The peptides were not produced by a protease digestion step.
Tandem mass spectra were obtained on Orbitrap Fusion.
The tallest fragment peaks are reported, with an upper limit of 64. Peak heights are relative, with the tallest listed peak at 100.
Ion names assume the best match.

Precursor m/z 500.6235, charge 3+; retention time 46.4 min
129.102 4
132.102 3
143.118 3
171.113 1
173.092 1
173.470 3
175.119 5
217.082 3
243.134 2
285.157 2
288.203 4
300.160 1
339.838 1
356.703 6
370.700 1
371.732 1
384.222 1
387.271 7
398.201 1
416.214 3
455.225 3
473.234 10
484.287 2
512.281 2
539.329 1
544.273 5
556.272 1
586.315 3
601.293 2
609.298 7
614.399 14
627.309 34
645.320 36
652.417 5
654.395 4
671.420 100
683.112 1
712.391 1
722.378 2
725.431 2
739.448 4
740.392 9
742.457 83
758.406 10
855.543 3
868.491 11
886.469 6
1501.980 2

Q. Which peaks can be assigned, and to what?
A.
y1: 175.12
y2: 288.20
y3: 387.27
y5: 614.40
y6: 671.42
y7: 742.46
y7^2: 371.73
y8: 855.54
b2: 173.09
b4: 416.21
b6: 544.27
b7: 645.32
b8: 758.41
b10: 886.47
y4-NH3: 484.29
y6-NH3: 654.40
y7-NH3: 725.43
b4-H2O: 398.20
b7-H2O: 627.31
b8-H2O: 740.39
b8-H2O^2: 370.70
internal GL-CO: 143.12
internal GL: 171.11
internal GLN: 285.16
internal GLNV: 384.22

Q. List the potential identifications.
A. ATKDAGTIAGLNVLR
Match probability: 95%
Alternatives: none

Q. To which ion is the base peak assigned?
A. The identity of the m/z 671.420 peak is y6: the last 6 residues (GLNVLR), charge 1+.

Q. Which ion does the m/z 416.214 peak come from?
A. The identity of the m/z 416.214 peak is b4: the first 4 residues (ATKD), charge 1+.

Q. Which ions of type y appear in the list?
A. y1, y2, y3, y5, y6, y7 and y8.